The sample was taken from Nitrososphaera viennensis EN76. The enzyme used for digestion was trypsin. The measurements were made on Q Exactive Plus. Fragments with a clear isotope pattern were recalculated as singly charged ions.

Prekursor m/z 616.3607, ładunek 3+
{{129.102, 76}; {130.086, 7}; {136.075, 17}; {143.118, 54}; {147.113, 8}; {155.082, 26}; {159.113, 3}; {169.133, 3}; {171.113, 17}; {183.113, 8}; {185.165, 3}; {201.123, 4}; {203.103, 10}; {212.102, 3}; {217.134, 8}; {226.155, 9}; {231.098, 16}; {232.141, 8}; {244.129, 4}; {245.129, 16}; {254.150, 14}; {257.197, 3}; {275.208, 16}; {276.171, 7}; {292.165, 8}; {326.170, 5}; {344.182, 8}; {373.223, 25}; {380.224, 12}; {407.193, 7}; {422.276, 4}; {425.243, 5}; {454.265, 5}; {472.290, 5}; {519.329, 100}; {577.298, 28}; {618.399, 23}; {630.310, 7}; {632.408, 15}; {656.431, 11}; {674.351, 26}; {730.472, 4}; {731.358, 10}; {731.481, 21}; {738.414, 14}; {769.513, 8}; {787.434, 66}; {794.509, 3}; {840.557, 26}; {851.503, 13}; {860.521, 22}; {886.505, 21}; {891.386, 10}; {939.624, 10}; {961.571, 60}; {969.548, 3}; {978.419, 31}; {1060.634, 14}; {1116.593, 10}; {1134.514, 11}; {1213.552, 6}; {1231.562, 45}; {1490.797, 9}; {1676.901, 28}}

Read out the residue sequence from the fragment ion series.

With a charge of 3+, the precursor at m/z 616.3607 amounts to 1846.060 Da as a neutral molecule.

y series, reading in from the C-terminus, initial value water plus a proton (19.018):
y1 147.113: +128.095 = K
y2 275.208: +128.095 = K
y3 422.276: +147.068 = F
y4 519.329: +97.053 = P
y5 618.399: +99.070 = V
y6 731.481: +113.082 = L/I
y7 860.521: +129.040 = E
y8 961.571: +101.050 = T
y9 1060.634: +99.063 = V
The whole peptide (MH+) lies 786.43 above the last y ion, matching an unassigned stretch

Reading from the N-terminal end, the b series starts at a proton (1.007):
b2 171.113: +170.106 = a gap that could be A + V, or G + L/I
b ion 577.298: +406.185 = an unassigned stretch
b ion 674.351: +97.053 = P
b ion 787.434: +113.083 = L/I
b ion 886.505: +99.071 = V
b ion 1116.593: +230.088 = a gap that could be E + T

Combined: [170.106][406.185]PLVTELVPFKK. These steps give only the mass of each gap. I and L are not distinguished.

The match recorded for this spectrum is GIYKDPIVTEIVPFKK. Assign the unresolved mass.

The gap of 170.106 is GI, calculated 170.106.
The gap of 406.185 is YKD, calculated 406.185.
Total: 1846.060 Da calculated, 1846.060 Da from the precursor.

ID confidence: very high
Labelled peaks:
129.102,y1-H2O
130.086,y1-NH3
136.075,Y immonium
143.118,a2
147.113,y1
171.113,b2
183.113,int. VT-H2O
201.123,int. VT
203.103,int. TE-CO
217.134,int. PF-CO
231.098,int. TE
244.129,int. KD
245.129,int. PF
257.197,y2-H2O
275.208,y2
276.171,int. FK
292.165,int. YK
326.170,int. DPI
344.182,int. TEI
373.223,int. PFK
407.193,int. YKD
422.276,y3
454.265,int. KDPI
472.290,int. VPFK
519.329,y4
577.298,b5
618.399,y5
674.351,b6
731.481,y6
787.434,b7
860.521,y7
886.505,b8
961.571,y8
969.548,b9-H2O
1060.634,y9
1116.593,b10